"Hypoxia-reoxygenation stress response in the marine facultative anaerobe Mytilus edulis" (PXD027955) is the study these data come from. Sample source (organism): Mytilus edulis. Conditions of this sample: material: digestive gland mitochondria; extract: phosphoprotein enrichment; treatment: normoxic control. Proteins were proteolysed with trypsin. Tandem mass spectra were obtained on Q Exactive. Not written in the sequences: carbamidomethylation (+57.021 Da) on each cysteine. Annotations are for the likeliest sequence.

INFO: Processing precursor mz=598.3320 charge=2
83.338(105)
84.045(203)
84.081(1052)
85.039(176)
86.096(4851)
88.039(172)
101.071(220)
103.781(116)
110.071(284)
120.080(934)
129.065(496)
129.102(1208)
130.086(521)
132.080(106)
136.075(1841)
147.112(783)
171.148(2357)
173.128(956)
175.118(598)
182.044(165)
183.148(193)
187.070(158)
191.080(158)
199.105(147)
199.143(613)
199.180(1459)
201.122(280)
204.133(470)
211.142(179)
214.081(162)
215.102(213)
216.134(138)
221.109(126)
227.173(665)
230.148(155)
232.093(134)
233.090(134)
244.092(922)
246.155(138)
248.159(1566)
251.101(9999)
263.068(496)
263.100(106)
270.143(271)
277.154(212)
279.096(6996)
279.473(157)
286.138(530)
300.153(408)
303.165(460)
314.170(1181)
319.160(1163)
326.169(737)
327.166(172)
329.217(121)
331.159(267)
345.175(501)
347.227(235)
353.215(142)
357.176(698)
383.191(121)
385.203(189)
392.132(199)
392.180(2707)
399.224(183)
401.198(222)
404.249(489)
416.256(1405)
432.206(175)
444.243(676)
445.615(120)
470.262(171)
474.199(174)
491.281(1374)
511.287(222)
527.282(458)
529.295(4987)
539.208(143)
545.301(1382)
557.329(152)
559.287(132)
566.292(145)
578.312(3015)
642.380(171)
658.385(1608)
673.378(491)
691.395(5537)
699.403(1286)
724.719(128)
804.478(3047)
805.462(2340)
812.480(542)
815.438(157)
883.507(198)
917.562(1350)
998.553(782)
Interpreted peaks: y1 +K (147.112), y2 +T (248.159), y3 +V (347.227), y4 +G (404.249), y5 +S (491.281), y6 +S (578.312), y7 +L (691.395), y8 +I (804.478), y9 +L (917.562), b2 +DY (279.096), b3 +L (392.180), y1-H2O (129.102), y1-NH3 (130.086), y2-H2O (230.148), y3-H2O (329.217), y7-H2O (673.378), a1 (88.039), a2 (251.101), LS-CO internal (173.128), LI-CO internal (199.180), LS internal (201.122), SSG-H2O internal (214.081), LI internal (227.173), SSG internal (232.093), YL internal (277.154), SSGV internal (331.159), LSSG internal (345.175), immonium K-NH3 (84.081), immonium L/I (86.096), immonium Y (136.075)
Candidates, best first:
1) DYLILSSGVTK (confidence 99%)
Mods: none
Calculated monoisotopic mass: 1194.6496 Da
Intensity explained: 60%
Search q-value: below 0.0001
Source protein: SLC25A23S (MEDL_18831, A0A8S3RCR9)
Location: 145-155
Protein's organism: Mytilus edulis
Likely interfering peptide: VVDALGIPIDGK (2+), giving b2 (199.143), y2 (204.133), b3 (314.170), y3 (319.160), b4 (385.203), y5 (529.295), y6 (642.380), y7 (699.403), y8 (812.480), y10 (998.553)